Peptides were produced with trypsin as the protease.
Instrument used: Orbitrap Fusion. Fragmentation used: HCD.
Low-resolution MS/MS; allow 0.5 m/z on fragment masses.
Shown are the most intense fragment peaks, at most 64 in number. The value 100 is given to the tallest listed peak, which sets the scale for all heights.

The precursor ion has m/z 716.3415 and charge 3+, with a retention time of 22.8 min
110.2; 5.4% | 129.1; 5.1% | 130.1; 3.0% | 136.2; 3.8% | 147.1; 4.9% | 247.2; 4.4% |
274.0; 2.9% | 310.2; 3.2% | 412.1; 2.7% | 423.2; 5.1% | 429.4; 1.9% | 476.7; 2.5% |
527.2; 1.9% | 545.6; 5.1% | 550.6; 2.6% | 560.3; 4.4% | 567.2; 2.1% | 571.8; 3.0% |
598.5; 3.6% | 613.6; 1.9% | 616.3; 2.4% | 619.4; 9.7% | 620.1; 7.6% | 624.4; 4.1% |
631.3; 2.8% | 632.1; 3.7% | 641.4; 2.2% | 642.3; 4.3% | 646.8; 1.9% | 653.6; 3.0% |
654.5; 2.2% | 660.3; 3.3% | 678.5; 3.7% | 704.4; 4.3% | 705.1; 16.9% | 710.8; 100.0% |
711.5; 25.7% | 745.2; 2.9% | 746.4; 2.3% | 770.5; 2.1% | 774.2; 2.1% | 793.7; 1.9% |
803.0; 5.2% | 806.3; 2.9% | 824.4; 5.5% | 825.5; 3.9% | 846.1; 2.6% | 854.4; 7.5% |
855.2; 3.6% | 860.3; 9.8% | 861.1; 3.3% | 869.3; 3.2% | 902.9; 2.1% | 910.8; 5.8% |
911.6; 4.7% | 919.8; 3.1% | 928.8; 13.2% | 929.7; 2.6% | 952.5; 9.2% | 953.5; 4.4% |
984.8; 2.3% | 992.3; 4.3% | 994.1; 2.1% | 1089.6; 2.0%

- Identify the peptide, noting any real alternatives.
  QYHDDQVTAHKNATDLYK
Probability: 0.99

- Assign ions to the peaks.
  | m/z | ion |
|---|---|
| 136.2 | Y immonium |
| 147.1 | y1 |
| 274.0 | b2-H2O |
| 310.2 | y2 |
| 423.2 | y3 |
| 476.7 | y8++ |
| 619.4 | y16+++ |
| 824.4 | y7 |
| 860.3 | y15++ |
| 869.3 | b7-NH3 |
| 928.8 | y16++ |
| 952.5 | y8 |
| 953.5 | y8 M+1 |
| 1089.6 | y9 |

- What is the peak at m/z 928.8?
  Assignment for m/z 928.8: y16++, i.e. the last 16 residues (HDDQVTAHKNATDLYK), charge 2+.

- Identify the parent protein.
  DUF305 domain-containing protein (BK022_13360, A0A1S1P4R1), residues 128 to 145.

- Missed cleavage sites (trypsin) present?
  Total missed: 1 (after K11).

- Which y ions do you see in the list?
  y1, y2, y3, y7, y8, y9, y15 and y16.